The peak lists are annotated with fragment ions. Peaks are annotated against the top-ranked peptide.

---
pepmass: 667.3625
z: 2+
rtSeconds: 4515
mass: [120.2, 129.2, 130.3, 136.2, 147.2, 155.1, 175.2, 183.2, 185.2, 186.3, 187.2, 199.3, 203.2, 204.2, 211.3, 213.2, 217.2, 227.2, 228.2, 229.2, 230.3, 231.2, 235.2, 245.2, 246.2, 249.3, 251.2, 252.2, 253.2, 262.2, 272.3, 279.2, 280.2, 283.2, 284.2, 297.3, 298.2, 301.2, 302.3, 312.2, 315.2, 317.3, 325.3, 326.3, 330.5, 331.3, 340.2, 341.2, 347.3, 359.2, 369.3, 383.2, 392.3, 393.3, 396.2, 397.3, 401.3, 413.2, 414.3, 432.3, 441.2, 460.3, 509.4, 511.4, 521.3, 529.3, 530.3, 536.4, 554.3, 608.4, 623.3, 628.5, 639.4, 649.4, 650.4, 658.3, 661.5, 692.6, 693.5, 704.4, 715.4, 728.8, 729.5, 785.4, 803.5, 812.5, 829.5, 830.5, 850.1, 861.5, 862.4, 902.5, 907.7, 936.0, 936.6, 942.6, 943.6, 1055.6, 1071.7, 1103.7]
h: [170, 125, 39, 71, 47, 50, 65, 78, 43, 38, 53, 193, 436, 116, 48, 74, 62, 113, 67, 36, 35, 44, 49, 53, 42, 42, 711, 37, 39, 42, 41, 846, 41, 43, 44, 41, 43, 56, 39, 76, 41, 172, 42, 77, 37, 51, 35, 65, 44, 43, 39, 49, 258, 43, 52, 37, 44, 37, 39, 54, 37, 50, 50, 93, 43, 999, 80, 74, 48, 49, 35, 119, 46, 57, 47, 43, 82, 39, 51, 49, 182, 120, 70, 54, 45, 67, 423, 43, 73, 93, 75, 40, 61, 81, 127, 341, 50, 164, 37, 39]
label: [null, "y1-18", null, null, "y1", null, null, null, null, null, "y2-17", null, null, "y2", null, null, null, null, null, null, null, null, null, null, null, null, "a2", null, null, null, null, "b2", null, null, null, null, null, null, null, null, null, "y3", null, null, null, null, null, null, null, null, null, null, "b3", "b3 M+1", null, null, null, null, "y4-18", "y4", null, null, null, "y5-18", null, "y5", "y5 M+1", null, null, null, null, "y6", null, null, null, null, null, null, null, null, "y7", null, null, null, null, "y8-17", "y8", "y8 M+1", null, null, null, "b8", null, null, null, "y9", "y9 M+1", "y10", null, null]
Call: FMIINSVPDLGK
Confidence: 0.99
PTMs: none | Molecular formula: C61H100N14O17S | Calculated mass: 1332.7112 Da | Protein match: Uncharacterized protein (SPN3US_0022, G5DEB5) | Location: 162-173 | Organism: Salmonella phage | Measured neutral mass: 1332.710 Da | Specificity: one end was not made by the enzyme

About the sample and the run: Organism: Salmonella phage SPN3US. Experimental condition: material: cells; medium: M9CA medium with glucose. Enzymatic digestion was performed using trypsin. For these measurements the instrument was Orbitrap Fusion Lumos. MS2 resolution: low (0.5 m/z tolerance).